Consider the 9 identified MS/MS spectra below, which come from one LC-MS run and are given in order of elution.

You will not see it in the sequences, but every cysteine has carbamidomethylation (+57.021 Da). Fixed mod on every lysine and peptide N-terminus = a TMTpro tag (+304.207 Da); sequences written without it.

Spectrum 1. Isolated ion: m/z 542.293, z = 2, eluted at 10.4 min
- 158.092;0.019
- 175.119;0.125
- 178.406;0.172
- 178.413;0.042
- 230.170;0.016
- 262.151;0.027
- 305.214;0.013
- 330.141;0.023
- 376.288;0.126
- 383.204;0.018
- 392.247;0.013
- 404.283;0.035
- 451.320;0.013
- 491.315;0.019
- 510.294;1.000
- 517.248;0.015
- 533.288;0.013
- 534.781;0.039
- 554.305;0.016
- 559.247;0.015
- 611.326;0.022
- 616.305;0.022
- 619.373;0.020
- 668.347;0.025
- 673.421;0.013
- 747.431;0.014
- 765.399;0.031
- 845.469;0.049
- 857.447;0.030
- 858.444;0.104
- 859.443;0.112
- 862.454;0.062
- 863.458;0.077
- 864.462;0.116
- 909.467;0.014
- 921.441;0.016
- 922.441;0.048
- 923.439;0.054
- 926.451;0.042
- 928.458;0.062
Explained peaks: 175.119 is y1 | 404.283 is b1 | 909.467 is b6 | 158.092 is y1-NH3 | 330.141 is y3-NH3 | 616.305 is y6-CH4SO | 673.421 is b4-CH4SO | 845.469 is b6-CH4SO | 376.288 is a1 | 510.294 is precursor-CH4SO 2+ | 533.288 is precursor-H2O 2+ | 305.214 is tag ion
Best hit: VM[Oxidation]SVGDR (very likely)
Modified residues: oxidation on M2 | Explained intensity: 54% | Protein: Ras-related protein Rab-24 (RAB24, Q969Q5) | Observed mass: 1082.571 Da

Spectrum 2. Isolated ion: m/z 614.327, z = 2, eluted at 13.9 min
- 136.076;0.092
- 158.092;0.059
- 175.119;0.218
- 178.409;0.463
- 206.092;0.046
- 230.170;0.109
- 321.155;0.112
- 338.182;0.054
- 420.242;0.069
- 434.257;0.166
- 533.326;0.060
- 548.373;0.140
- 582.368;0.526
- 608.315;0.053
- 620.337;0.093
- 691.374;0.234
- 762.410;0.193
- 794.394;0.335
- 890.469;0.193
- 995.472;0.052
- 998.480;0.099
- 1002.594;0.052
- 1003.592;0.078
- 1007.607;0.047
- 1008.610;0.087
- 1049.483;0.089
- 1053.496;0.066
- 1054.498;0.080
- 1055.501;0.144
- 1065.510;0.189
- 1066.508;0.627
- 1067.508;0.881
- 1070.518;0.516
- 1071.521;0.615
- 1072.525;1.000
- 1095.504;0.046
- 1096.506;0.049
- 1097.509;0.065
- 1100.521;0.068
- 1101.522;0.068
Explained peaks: 175.119 is y1 | 338.182 is y2 | 608.315 is y5 | 794.394 is y6 | 434.257 is b1 | 620.337 is b2 | 691.374 is b3 | 762.410 is b4 | 890.469 is b5 | 158.092 is y1-NH3 | 321.155 is y2-NH3 | 136.076 is imm(Y)
Best hit: EWAAQYR (near certain)
Modified residues: only the fixed ones | Explained intensity: 22% | Protein: Melanoma-associated antigen D2 (MAGED2, Q9UNF1) | Observed mass: 1226.639 Da

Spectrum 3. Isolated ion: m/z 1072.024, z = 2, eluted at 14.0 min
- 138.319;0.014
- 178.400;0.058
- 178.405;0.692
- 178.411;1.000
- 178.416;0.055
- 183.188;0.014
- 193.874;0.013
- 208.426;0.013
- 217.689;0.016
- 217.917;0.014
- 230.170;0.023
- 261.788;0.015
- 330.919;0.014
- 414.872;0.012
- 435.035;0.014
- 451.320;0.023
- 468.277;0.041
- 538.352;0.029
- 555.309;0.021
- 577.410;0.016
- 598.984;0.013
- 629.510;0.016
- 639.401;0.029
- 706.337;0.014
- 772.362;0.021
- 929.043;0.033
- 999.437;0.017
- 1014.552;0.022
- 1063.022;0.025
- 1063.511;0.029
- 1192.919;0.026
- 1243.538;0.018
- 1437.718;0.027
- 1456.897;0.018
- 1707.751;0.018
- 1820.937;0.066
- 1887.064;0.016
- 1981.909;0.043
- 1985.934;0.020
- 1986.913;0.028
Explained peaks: 451.320 is y1 | 538.352 is y2 | 639.401 is y3 | 1014.552 is y6 | 468.277 is b1 | 555.309 is b2 | 772.362 is b4 | 1243.538 is b9 | 1063.022 is precursor-H2O 2+ | 1063.511 is precursor-NH3 2+
Best hit: YSGCGGNENNFTSK (very likely)
Modified residues: only the fixed ones | Explained intensity: 10% | Protein: Tissue factor pathway inhibitor (TFPI, P10646) | Observed mass: 2142.033 Da

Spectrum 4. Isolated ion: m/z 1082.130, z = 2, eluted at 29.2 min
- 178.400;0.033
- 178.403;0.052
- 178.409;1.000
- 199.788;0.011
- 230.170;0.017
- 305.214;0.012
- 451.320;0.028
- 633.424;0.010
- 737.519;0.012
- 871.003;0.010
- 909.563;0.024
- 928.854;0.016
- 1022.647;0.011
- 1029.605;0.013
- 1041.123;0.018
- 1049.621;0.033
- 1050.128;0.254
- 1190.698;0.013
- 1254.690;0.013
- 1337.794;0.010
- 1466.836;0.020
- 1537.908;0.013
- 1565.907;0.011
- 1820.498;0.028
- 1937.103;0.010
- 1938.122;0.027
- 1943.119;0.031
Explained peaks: 451.320 is y1 | 1254.690 is y8 | 737.519 is b1 | 909.563 is b3 | 1022.647 is b4 | 1337.794 is b7 | 1466.836 is b8 | 1565.907 is b9 | 633.424 is y3-CH4SO | 1190.698 is y8-CH4SO | 1537.908 is a9 | 1050.128 is precursor-CH4SO 2+ | 305.214 is tag ion
Best hit: KGDLSVEEVM[Oxidation]K (very likely)
Modified residues: oxidation on M10 | Explained intensity: 25% | Protein: Uncharacterized protein KIAA1143 (KIAA1143, Q96AT1) | Observed mass: 2162.245 Da

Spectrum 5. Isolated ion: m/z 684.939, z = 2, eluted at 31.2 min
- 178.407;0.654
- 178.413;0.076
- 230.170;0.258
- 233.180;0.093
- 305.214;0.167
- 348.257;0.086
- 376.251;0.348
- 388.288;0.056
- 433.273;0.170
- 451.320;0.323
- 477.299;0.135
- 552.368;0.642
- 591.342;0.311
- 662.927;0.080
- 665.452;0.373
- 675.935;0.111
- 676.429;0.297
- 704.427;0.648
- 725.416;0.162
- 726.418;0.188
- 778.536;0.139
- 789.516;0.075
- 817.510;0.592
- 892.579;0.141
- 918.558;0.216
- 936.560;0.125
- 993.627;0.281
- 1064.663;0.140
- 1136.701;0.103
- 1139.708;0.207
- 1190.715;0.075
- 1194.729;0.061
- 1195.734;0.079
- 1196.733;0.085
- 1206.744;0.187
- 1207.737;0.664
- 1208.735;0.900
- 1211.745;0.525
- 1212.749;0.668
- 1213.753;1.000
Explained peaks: 451.320 is y1 | 552.368 is y2 | 665.452 is y3 | 778.536 is y4 | 892.579 is y5 | 993.627 is y6 | 376.251 is b1 | 477.299 is b2 | 591.342 is b3 | 704.427 is b4 | 817.510 is b5 | 918.558 is b6 | 348.257 is a1 | 789.516 is a5 | 675.935 is precursor-H2O 2+ | 676.429 is precursor-NH3 2+ | 305.214 is tag ion
Best hit: ATNLITK (near certain)
Modified residues: only the fixed ones | Explained intensity: 43% | Protein: Extracellular matrix organizing protein FRAS1 (FRAS1, Q86XX4) | Observed mass: 1367.863 Da

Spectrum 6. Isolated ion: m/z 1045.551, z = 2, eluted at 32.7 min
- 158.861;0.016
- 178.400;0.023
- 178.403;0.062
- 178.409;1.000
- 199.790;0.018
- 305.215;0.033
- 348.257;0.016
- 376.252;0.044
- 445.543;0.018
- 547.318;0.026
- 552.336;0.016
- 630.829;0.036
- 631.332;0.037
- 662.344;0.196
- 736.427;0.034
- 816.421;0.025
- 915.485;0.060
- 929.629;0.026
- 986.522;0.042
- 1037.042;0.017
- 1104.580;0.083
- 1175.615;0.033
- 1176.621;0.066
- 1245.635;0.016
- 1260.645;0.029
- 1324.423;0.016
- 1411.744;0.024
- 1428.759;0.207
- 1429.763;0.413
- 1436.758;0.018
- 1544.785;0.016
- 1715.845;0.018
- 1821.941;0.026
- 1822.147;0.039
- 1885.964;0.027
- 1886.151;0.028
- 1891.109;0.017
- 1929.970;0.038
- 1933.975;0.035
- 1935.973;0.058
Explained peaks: 1104.580 is y12 | 1175.615 is y13 | 1428.759 is y16 | 376.252 is b1 | 547.318 is b3 | 662.344 is b4 | 816.421 is b6 | 915.485 is b7 | 986.522 is b8 | 1411.744 is y16-NH3 | 348.257 is a1 | 1037.042 is precursor-NH3 2+ | 305.215 is tag ion
Best hit: AGNDPGVAPGGTGGGLLYGR (very likely)
Modified residues: only the fixed ones | Explained intensity: 27% | Protein: Krueppel-like factor 4 (KLF4, O43474) | Observed mass: 2089.087 Da

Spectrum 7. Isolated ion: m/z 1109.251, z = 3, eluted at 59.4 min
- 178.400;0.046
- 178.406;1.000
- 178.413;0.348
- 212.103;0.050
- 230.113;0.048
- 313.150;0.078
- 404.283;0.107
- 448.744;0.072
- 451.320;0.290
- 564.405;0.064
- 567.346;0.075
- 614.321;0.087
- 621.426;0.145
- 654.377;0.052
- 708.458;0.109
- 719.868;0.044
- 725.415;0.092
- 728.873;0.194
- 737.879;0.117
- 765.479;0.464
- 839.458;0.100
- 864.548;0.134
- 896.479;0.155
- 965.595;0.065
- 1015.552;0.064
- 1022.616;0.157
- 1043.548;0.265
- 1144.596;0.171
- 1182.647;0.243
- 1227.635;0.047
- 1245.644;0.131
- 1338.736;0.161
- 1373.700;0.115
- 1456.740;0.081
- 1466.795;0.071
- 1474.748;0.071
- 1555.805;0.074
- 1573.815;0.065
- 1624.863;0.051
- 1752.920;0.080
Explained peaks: 451.320 is y1 | 564.405 is y2 | 621.426 is y3 | 708.458 is y4 | 765.479 is y5 | 864.548 is y6 | 965.595 is y7 | 1022.616 is y8 | 1182.647 is y9 | 1338.736 is y11 | 1466.795 is y12 | 1624.863 is y14 | 1752.920 is y16 | 404.283 is b1 | 567.346 is b2 | 654.377 is b3 | 725.415 is b4 | 839.458 is b5 | 896.479 is b6 | 1043.548 is b7 | 1144.596 is b8 | 1245.644 is b9 | 1373.700 is b10 | 1474.748 is b11 | 1573.815 is b12 | 1227.635 is b9-H2O | 1456.740 is b11-H2O | 1555.805 is b12-H2O | 1015.552 is a7 | 212.103 is int(TQ-H2O) | 230.113 is int(TQ)
Best hit: VYSANGFTTQTVGASAQGVCGTVGSGIK (near certain)
Modified residues: only the fixed ones | Explained intensity: 66% | Protein: Desmocollin-2 (DSC2, Q02487) | Observed mass: 3324.731 Da

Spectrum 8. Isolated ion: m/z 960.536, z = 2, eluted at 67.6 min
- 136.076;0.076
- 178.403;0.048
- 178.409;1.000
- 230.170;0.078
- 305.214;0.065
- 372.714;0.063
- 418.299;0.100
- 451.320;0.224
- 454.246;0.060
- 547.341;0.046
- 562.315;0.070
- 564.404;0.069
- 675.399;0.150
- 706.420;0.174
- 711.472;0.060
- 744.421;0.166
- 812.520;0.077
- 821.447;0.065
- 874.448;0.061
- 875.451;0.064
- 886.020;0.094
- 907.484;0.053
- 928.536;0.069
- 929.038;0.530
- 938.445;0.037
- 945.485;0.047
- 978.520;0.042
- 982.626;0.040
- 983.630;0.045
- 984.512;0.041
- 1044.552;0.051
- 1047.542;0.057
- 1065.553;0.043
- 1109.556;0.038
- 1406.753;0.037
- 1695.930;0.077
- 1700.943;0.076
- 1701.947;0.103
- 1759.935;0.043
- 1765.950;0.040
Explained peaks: 451.320 is y1 | 564.404 is y2 | 711.472 is y3 | 812.520 is y4 | 982.626 is y6 | 418.299 is b1 | 547.341 is b2 | 938.445 is b5 | 874.448 is b5-CH4SO | 945.485 is b6-CH4SO | 1044.552 is b7-CH4SO | 928.536 is precursor-CH4SO 2+ | 305.214 is tag ion | 875.451 is b5-CH4SO M+1 | 983.630 is y6 M+1
Best hit: LEM[Oxidation]EDAVTFLK (near certain)
Modified residues: oxidation on M3 | Explained intensity: 25% | Protein: FAST kinase domain-containing protein 2, mitochondrial (FASTKD2, Q9NYY8) | Observed mass: 1919.057 Da

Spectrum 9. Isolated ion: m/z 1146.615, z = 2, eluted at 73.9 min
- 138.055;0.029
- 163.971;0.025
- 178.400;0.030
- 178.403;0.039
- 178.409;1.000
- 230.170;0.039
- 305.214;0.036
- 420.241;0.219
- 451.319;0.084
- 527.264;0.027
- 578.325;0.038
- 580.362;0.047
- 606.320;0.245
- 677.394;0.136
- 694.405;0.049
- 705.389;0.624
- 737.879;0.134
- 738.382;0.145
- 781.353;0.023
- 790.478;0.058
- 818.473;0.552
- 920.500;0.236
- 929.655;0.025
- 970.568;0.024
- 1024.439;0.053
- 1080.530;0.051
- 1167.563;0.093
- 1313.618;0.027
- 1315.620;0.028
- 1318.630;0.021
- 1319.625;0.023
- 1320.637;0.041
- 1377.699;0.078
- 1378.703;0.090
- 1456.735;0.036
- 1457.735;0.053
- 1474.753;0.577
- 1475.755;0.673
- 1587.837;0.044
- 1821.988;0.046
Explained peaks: 451.319 is y1 | 580.362 is y2 | 694.405 is y3 | 920.500 is y5 | 1080.530 is y6 | 1167.563 is y7 | 1377.699 is y9 | 1474.753 is y10 | 737.879 is y10 2+ | 1587.837 is y11 | 420.241 is b1 | 606.320 is b2 | 705.389 is b3 | 818.473 is b4 | 1456.735 is y10-H2O | 1457.735 is y10-NH3 | 578.325 is a2 | 677.394 is a3 | 790.478 is a4 | 305.214 is tag ion | 738.382 is y10 2+ M+1 | 1378.703 is y9 M+1 | 1475.755 is y10 M+1
Best hit: DWVIPPISCPENEK (near certain)
Modified residues: only the fixed ones | Explained intensity: 74% | Protein: Cadherin-1 (CDH1, P12830) | Observed mass: 2291.215 Da

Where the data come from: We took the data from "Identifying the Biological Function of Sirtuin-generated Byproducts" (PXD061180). The sample derives from Homo sapiens. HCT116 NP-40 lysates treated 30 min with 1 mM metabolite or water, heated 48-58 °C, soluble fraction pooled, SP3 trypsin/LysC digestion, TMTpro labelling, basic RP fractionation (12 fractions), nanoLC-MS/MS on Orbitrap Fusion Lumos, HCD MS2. Sample conditions: strain: HCT116; material: cell lysate; extract: soluble fraction after 48-58 °C heat gradient; multiplexed treatments: water control, O-acetyl-ADP-ribose, ADP-ribose, nicotinamide, NAD, AMP (1 mM each). Digested with trypsin. Run on Orbitrap Fusion Lumos, fragmented with HCD.